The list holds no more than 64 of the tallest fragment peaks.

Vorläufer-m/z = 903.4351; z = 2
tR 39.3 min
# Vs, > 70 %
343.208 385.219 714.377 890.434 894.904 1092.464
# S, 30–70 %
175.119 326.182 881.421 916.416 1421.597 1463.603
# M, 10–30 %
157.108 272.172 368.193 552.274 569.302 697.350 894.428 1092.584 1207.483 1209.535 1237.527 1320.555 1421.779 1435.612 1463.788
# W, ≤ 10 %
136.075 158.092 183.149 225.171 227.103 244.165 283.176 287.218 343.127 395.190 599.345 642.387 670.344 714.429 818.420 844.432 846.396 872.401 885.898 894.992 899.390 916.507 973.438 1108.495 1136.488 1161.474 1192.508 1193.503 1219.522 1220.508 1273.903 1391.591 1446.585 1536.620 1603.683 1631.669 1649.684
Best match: RIDTLN[+0.9840]SDGYTPEPAR (high)
PTMs: deamidation on N6 | Elemental formula: C76H120N22O29 | Calculated mass: 1804.8592 Da | Precursor error: -1.9 ppm | Protein's organism: Homo sapiens | Measured neutral mass: 1804.856 Da
Fragment annotation:
mz,ion
136.075,Y immonium
157.108,y1-H2O
158.092,y1-NH3
175.119,y1
227.103,int. PE
326.182,y3-NH3
343.208,y3
368.193,b3-NH3
385.219,b3
395.190,int. PEPA
552.274,y5-NH3
569.302,y5
599.345,b5
670.344,y6
697.350,b6-NH3
714.377,b6
890.434,y8
894.428,precursor-H2O²⁺

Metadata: Origin (species): Homo sapiens. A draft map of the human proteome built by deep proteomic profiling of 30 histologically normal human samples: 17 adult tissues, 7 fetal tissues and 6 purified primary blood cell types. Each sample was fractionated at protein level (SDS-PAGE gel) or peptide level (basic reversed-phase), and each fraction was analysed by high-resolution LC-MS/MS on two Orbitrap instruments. Experimental condition: clinical group: histologically normal; time: adult; material: CD8+ T cells; extract: basic reversed-phase peptide fractionation; method: basic reversed-phase fractionation, LTQ Orbitrap Elite; fraction: 22. Peptides were produced with trypsin as the protease. Method used for fragmentation: HCD.